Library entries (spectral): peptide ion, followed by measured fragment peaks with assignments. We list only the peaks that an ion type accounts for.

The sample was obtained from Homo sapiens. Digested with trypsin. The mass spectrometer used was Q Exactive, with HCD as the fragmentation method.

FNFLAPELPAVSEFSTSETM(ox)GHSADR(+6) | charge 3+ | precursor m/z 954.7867
120.081,51 "imm(F)"
169.098,16 "AP internal"
181.140,18 "y1"
199.108,7 "PE-28 internal"
227.103,38 "PE internal"
233.166,7 "FL-28 internal"
234.125,12 "a2"
245.093,11 "b2-17"
261.161,11 "FL internal"
262.120,100 "b2"
268.167,11 "PAV internal"
298.142,12 "APE internal"
340.188,33 "PEL internal"
409.189,61 "b3"
411.225,7 "LAPE internal"
446.242,15 "NFLA internal"
454.235,10 "y4"
484.241,6 "PAVSE internal"
508.276,5 "PELPA internal"
522.271,7 "b4"
565.315,5 "a5"
576.283,5 "b5-17"
593.309,10 "b5"
607.349,13 "PELPAV internal"
631.310,5 "PAVSEF internal"
648.317,8 "y6"
832.368,5 "y15^2+"
896.388,7 "y8"
933.933,17 "y18-64^2+"
965.931,37 "y18^2+"
1022.463,9 "y19^2+"
1103.523,11 "y21-64^2+"
1104.018,20 "y21-64^2+ isotope"
1112.461,9 "y10"
1135.527,32 "y21^2+"
1136.026,56 "y21^2+ isotope"
1171.023,9 "y22^2+"
1213.516,6 "y11"
1300.553,12 "y12"
1447.607,9 "y13"
1448.605,9 "y13 isotope"
1599.703,10 "y15-64"
1663.704,17 "y15"
1930.869,10 "y18"
Estimated probability: 0.99

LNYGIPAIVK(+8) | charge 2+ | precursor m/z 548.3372
136.076,23 "imm(Y)"
137.117,8 "y1-18"
141.102,10 "PA-28 internal"
155.128,10 "y1"
157.134,3 "AI-28 internal"
169.097,25 "PA internal"
185.128,2 "AI internal"
200.139,16 "a2"
211.108,25 "b2-17"
221.092,4 "YG internal"
228.135,62 "b2"
250.119,17 "NY-28 internal"
254.196,14 "y2"
268.165,3 "GIP internal"
278.114,9 "NY internal"
282.181,33 "IPA internal"
335.135,7 "NYG internal"
339.203,6 "GIPA internal"
367.278,8 "y3"
374.172,3 "b3-17"
381.250,17 "PAIV internal"
391.199,3 "b3"
431.193,19 "b4-17"
448.220,3 "b4"
535.370,100 "y5"
648.453,13 "y6"
705.475,41 "y7"
868.539,45 "y8"
982.582,8 "y9"
Estimated probability: 0.99